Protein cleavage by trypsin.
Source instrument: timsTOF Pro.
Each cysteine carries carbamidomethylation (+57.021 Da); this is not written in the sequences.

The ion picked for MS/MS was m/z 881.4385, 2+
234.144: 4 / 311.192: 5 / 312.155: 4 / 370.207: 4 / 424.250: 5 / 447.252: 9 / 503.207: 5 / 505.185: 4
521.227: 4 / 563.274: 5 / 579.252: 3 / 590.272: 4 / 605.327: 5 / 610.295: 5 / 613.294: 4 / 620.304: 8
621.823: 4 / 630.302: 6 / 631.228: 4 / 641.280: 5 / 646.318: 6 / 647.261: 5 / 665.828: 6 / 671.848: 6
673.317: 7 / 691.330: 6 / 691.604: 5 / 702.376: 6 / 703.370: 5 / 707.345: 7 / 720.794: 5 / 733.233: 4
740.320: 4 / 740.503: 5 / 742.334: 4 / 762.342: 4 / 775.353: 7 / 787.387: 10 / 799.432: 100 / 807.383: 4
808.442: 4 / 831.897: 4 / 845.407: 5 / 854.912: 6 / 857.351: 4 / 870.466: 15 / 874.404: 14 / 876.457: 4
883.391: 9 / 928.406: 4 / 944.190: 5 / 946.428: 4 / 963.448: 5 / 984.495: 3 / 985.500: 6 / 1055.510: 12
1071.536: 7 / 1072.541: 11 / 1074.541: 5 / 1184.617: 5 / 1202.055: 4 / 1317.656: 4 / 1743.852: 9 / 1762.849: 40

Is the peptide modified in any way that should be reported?
No.

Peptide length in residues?
Peptide length = 19 residues.

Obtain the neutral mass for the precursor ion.
Result 1760.862 Da; calc: (m/z − 1.00728) × 2.

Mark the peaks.
234.144,y2
447.252,y4
503.207,b6-H2O
521.227,b6
605.327,y6
671.848,y14(2+)
673.317,b8-H2O
691.330,b8
702.376,y7
787.387,y17(2+)
799.432,y8
870.466,y9
874.404,b10-H2O
946.428,b11-NH3
963.448,b11
984.495,y10
1071.536,y11
1184.617,y12

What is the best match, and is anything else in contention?
1) TSGSSTGLSNAPPSANVSK | 99%

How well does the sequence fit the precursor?
The theoretical m/z is 881.4343, which gives an error of +4.8 ppm.

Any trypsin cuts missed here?
No missed sites.

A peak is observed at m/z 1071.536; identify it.
Peak at m/z 1071.536, assigned y11: the last 11 residues (SNAPPSANVSK), charge 1+.

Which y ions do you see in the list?
y2, y4, y6, y7, y8, y9, y10, y11, y12, y14 and y17.